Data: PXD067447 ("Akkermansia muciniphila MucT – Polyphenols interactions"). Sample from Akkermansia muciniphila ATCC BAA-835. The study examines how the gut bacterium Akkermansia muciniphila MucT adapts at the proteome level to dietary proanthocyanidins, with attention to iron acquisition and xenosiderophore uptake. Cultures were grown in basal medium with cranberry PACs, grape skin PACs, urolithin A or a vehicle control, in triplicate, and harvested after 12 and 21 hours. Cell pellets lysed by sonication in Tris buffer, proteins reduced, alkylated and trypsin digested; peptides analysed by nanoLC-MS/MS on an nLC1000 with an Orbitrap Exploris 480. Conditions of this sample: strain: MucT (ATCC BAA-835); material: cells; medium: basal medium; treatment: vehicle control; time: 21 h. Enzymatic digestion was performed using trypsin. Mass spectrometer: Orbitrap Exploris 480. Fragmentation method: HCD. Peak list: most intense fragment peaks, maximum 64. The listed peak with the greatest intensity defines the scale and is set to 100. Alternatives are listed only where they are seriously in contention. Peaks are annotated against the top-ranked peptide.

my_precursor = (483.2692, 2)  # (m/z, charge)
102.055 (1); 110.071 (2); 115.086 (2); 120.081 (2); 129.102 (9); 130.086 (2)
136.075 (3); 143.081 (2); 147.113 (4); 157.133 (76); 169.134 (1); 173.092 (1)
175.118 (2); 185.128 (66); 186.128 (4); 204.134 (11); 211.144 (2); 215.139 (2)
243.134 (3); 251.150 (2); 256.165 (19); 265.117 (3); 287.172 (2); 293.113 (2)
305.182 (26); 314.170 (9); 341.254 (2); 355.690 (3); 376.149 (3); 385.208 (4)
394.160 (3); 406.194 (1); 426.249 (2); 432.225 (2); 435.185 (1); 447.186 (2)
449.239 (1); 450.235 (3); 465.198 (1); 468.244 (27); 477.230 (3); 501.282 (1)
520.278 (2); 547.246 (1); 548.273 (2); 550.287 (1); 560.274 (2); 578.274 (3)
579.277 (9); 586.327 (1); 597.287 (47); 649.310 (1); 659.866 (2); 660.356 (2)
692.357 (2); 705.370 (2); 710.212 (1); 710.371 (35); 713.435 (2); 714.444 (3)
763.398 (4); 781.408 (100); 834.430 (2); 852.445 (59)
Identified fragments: 147.113 y1, 204.134 y2, 305.182 y3, 468.244 y4, 597.287 y5, 710.371 y6, 355.690 y6++, 781.408 y7, 852.445 y8, 185.128 b2, 256.165 b3, 129.102 y1-H2O, 130.086 y1-NH3, 287.172 y3-H2O, 450.235 y4-H2O, 579.277 y5-H2O, 692.357 y6-H2O, 763.398 y7-H2O, 834.430 y8-H2O, 157.133 a2, 115.086 int. AA-CO, 143.081 int. AA, 215.139 int. IE-CO, 243.134 int. IE, 265.117 int. YT, 293.113 int. EY, 314.170 int. AIE, 376.149 int. EYT-H2O, 385.208 int. AAIE, 394.160 int. EYT, 406.194 int. IEY, 477.230 int. AIEY, 102.055 immonium E, 136.075 immonium Y
Leading candidate: LAAIEYTGK 0.99
Mods: none | Calculated monoisotopic mass: 964.5229 Da | Protein: Aminomethyltransferase (gcvT, B2UNH2) | Protein positions: 281-289 | Taxon: Akkermansia muciniphila | Neutral mass: 964.524 Da | Stretches of unproven order: none